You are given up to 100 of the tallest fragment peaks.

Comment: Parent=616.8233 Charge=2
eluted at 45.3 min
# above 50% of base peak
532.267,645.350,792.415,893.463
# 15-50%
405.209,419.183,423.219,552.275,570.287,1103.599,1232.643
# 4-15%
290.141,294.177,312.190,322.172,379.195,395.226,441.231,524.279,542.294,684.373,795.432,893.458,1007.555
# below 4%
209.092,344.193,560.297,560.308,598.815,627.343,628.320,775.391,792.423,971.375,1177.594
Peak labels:
290.141: y2
419.183: y3
532.267: y4
645.350: y5
792.423: y6
893.463: y7
1103.599: y9
441.231: b4
627.343: y5-H2O
628.320: y5-NH3
775.391: y6-NH3
209.092: b2-H2O
322.172: b3-H2O
423.219: b4-H2O
570.287: b5-H2O
312.190: a3
1232.643: parent
Rank 1: EPITFLLEDR
Assignment confidence: 99%
Matched intensity: 66%
Bond coverage: 7 of 9
Order not shown by the fragments: P2-I3, D9-R10

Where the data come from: The biological source of the sample is Neocapritermes taracua. Purified BP76 reduced with TCEP, alkylated with chloroacetamide, digested with LysC then trypsin; nanoLC on C18 (5–35% ACN, 35 min) coupled to timsTOF SCP, positive-mode DDA PASEF. Recorded for this sample: material: purified blue laccase BP76 protein; extract: LysC and trypsin digest. Proteins were proteolysed with trypsin. The mass spectrometer used for acquisition was timsTOF SCP.